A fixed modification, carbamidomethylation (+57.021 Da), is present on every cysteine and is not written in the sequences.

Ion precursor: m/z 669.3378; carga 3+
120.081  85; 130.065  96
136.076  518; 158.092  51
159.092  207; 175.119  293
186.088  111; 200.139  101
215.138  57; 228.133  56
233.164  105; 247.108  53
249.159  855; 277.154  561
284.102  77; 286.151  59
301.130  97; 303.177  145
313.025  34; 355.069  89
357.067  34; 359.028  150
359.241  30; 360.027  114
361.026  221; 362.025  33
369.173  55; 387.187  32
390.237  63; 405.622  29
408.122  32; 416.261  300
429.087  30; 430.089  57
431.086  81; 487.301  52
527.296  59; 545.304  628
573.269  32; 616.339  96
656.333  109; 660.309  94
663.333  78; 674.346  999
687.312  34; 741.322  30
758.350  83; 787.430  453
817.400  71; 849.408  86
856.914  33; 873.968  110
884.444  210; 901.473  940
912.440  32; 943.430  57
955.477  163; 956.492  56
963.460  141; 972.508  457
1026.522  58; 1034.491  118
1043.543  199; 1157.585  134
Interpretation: LYLGSEWNAANLEELQR (very strong, 99%)
Modified residues: none
Chemical formula: C89H136N24O29
Calculated monoisotopic mass: 2004.9905 Da
Precursor mass error: +0.5 ppm
Bond coverage: 13 of 16
Source protein: Protein phosphatase Slingshot homolog 3 (SSH3, Q8TE77)
Position in protein: 336-352
Neutral mass: 2004.992 Da
Stretches of unproven order: L1-Y2, G4-E6
Fragment matches: 136.076 (imm Y), 158.092 (y1-17), 159.092 (imm W), 175.119 (y1), 186.088 (NA internal), 200.139 (NL-28 internal), 228.133 (NL internal), 249.159 (a2), 277.154 (b2), 286.151 (y2-17), 301.130 (WN internal), 303.177 (y2), 387.187 (LGSE internal), 390.237 (b3), 416.261 (y3), 527.296 (y4-18), 545.304 (y4), 656.333 (y5-18), 663.333 (b6), 674.346 (y5), 787.430 (y6), 849.408 (b7), 856.914 (y15-17^2), 884.444 (y7-17), 901.473 (y7), 955.477 (y8-17), 963.460 (b8), 972.508 (y8), 1026.522 (y9-17), 1034.491 (b9), 1043.543 (y9), 1157.585 (y10)

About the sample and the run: The biological source of the sample is Homo sapiens. Precursors were fragmented using HCD.